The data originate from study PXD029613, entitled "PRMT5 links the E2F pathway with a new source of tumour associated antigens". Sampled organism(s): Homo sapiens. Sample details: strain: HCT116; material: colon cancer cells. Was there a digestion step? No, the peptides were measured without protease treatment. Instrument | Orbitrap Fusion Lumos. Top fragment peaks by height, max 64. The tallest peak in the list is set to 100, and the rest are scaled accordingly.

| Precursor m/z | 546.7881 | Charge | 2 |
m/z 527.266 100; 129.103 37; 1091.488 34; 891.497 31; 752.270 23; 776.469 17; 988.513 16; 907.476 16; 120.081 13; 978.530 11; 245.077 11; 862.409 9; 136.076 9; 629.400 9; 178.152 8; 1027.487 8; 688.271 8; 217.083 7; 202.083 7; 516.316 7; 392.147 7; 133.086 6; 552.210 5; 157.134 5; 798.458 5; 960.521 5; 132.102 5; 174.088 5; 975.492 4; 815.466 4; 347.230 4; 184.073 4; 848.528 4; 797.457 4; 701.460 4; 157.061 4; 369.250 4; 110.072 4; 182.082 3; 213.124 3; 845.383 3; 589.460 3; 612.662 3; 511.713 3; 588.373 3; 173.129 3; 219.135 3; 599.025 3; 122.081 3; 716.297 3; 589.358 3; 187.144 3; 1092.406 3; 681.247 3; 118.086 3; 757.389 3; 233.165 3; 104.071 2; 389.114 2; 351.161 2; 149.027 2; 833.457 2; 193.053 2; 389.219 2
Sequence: NSDFLRELV [0.99]
Mods: none | Molecular formula: C48H77N13O16 | From protein: PIH1 domain-containing protein 1 (PIH1D1, Q9NWS0) | Position in protein: 134-142 | Protein's organism: Homo sapiens | Observed mass: 1091.562 Da | Order not shown by the fragments: R6-E7
Peak identities: y1 = 118.086 | imm. F = 120.081 | a2 = 174.088 | b2-H2O = 184.073 | b2 = 202.083 | y4 = 516.316 | y5 = 629.400 | y6 = 776.469 | b7-NH3 = 845.383 | b7 = 862.409 | y7 = 891.497 | y8-H2O = 960.521 | b8 = 975.492 | y8 = 978.530